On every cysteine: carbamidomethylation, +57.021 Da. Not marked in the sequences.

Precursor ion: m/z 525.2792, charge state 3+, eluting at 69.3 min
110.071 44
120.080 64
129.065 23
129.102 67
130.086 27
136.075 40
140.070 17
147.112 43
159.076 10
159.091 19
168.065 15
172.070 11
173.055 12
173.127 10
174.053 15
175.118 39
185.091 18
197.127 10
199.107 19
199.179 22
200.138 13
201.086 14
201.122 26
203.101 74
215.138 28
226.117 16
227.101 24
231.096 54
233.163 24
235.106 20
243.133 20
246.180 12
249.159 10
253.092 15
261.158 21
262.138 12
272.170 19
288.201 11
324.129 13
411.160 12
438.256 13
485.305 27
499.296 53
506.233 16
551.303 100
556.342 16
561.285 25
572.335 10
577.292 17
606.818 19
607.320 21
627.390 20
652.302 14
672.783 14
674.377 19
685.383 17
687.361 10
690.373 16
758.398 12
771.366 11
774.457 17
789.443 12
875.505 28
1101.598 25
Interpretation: TELEPETFKPNLR, 0.99
Modified residues: none | Theoretical neutral mass: 1572.8148 Da | Share of listed intensity explained: 36% | Cleavages seen: 8 of 12 | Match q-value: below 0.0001 | Protein match: Oxidation resistance protein 1 (OXR1, A0A671VIS8) | Residues: 666-678 | Neutral mass: 1572.816 Da | Residues whose order the peaks leave open: T1-E2, L3-E4, P5-E6, P10-N11
Peak annotations:
110.071 44 ?
120.080 64 imm. F
129.065 23 ?
129.102 67 ?
130.086 27 ?
136.075 40 ?
140.070 17 ?
147.112 43 ?
159.076 10 ?
159.091 19 ?
168.065 15 ?
172.070 11 ?
173.055 12 ?
173.127 10 ?
174.053 15 ?
175.118 39 y1
185.091 18 ?
197.127 10 ?
199.107 19 ?
199.179 22 ?
200.138 13 ?
201.086 14 ?
201.122 26 ?
203.101 74 a2
215.138 28 ?
226.117 16 ?
227.101 24 ?
231.096 54 b2
233.163 24 ?
235.106 20 ?
243.133 20 ?
246.180 12 ?
249.159 10 ?
253.092 15 ?
261.158 21 ?
262.138 12 ?
272.170 19 ?
288.201 11 y2
324.129 13 ?
411.160 12 ?
438.256 13 y7++
485.305 27 ?
499.296 53 y4
506.233 16 ?
551.303 100 y9++
556.342 16 ?
561.285 25 ?
572.335 10 ?
577.292 17 ?
606.818 19 y10-H2O++
607.320 21 y10-H2O++ isotope
627.390 20 y5
652.302 14 ?
672.783 14 ?
674.377 19 ?
685.383 17 ?
687.361 10 ?
690.373 16 ?
758.398 12 ?
771.366 11 ?
774.457 17 y6
789.443 12 ?
875.505 28 y7
1101.598 25 y9

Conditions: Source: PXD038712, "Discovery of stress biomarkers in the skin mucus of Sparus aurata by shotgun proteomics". This one is from Sparus aurata. The sample: material: skin mucus; treatment: hypoxia. Cleavage enzyme: trypsin. These spectra were measured on Q Exactive.